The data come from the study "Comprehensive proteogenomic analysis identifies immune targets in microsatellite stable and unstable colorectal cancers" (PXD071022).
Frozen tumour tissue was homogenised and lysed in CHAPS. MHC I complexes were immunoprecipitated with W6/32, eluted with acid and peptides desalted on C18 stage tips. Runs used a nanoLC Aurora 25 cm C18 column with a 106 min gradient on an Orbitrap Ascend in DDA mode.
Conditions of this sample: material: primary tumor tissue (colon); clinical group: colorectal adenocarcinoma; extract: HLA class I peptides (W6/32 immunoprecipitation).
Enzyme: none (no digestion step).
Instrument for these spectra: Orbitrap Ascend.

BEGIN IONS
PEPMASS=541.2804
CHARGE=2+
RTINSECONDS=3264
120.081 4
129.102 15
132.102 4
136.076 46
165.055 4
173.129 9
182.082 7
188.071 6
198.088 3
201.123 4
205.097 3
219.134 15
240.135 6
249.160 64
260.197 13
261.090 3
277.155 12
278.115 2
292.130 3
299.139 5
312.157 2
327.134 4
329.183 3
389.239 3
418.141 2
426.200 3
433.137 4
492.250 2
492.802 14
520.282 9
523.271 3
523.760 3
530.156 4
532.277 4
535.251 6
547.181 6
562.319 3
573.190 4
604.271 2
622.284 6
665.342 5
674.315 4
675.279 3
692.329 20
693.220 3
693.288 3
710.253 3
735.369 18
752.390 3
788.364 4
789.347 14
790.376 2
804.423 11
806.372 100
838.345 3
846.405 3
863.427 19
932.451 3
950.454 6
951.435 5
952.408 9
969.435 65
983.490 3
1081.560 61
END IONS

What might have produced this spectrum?
  KYQDSLQSI: 99%

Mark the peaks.
y1 = 132.102, imm Y = 136.076, y2-H2O = 201.123, y2 = 219.134, y3-H2O = 329.183, precursor-H2O++ = 532.277, b4 = 535.251, b5-H2O = 604.271, b5 = 622.284, b6 = 735.369, b7-NH3 = 846.405, b7 = 863.427, b8-H2O = 932.451, b8 = 950.454, precursor = 1081.560
Apparently also in the isolation window: IYNGDMEKI (2+, m/z 541.76): y2 = 260.197, b2 = 277.155, y3 = 389.239, y4 = 520.282, y6 = 692.329, y7 = 806.372, y8 = 969.435